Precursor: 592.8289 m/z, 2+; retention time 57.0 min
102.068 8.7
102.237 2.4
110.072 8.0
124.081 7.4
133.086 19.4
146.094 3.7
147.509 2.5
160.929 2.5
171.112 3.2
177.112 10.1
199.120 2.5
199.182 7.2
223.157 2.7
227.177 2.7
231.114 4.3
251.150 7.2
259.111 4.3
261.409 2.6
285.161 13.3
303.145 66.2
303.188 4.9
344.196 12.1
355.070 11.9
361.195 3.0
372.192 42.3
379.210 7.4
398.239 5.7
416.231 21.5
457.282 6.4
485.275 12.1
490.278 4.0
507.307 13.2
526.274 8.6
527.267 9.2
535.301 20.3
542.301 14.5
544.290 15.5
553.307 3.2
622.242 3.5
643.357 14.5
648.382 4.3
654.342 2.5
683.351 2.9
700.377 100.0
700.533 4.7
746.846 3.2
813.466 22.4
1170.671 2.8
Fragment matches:
y2 303.145
y3 416.231
y4 544.290
y5 643.357
y6 700.377
y7 813.466
b2 259.111
b3 372.192
b4 485.275
b5 542.301
y4-NH3 527.267
y6-NH3 683.351
a2 231.114
a3 344.196
a4 457.282
LG internal 171.112
LL-CO internal 199.182
LH-CO internal 223.157
LL internal 227.177
LH internal 251.150
QLH internal 379.210
LGVQ internal 398.239
Imm-H 110.072
Leading candidate: (pyro)-QFLLGVQLHF
P(correct): 0.99
Modified residues: cyclisation to pyroglutamate on the N-terminus
Chemical formula: C59H85N13O13
Intensity explained: 70%
Source protein: TonB-dependent receptor plug (Celly_2491, F0RI27)
Observed mass: 1183.643 Da
Residues whose order the peaks leave open: Q1-F2, H9-F10

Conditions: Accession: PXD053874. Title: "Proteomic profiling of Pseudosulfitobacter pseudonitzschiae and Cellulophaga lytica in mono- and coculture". Organisms in this study: Cellulophaga lytica and Pseudosulfitobacter pseudonitzschiae. The study examines how coculture on agar affects the proteomes of the marine bacteria Pseudosulfitobacter pseudonitzschiae SW and Cellulophaga lytica PlyA2, which interact through microbial hitchhiking. Monocultures of each strain and cocultures were grown on rich marine agar, with four biological replicate plates per condition, and analysed by label-free shotgun proteomics. Conditions of this sample: material: cells from agar colonies; medium: RMAR agar (1.2% agar). Digestion enzyme: trypsin. MS/MS on Orbitrap Exploris 480, fragmentation by HCD.